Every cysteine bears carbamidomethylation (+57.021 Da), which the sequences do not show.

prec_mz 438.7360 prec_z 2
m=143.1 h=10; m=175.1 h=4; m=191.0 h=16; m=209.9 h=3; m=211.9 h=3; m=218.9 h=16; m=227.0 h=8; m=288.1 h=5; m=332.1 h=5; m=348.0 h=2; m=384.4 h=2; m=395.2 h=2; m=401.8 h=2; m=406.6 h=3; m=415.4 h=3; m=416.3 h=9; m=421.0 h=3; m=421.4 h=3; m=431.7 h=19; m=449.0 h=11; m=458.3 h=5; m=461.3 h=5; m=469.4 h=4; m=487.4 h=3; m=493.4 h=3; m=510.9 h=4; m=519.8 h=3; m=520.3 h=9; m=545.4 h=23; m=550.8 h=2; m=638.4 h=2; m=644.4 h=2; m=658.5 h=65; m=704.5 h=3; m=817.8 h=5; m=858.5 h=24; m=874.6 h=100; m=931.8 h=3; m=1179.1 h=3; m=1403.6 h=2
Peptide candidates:
  SMLEQLR, 0.99
Calculated monoisotopic mass: 875.4535 Da | Matched intensity: 37% | Protein: CBS domain-containing protein (dnl_40200, A0A975BAG5) | Neutral mass: 875.457 Da
Peak labels:
  658.5 y(5)
  545.4 y(4)
  218.9 b(2)
  191.0 a(2)
  416.3 y(3)
  288.1 y(2)
  461.3 b(4)
  332.1 b(3)
  175.1 y(1)
  395.2 y(6)++

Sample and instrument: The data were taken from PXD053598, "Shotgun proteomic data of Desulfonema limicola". Sampled organism(s): Desulfonema limicola str. Jadebusen. Conditions of this sample: strain: Jadebusen; material: cells; extract: whole-cell urea/thiourea lysate, tryptic in-solution digest (shotgun). The protein sample was treated with trypsin for digestion. The spectra were recorded on Bruker Daltonics amaZon series. Fragment masses are of low resolution, good to about 0.5 m/z.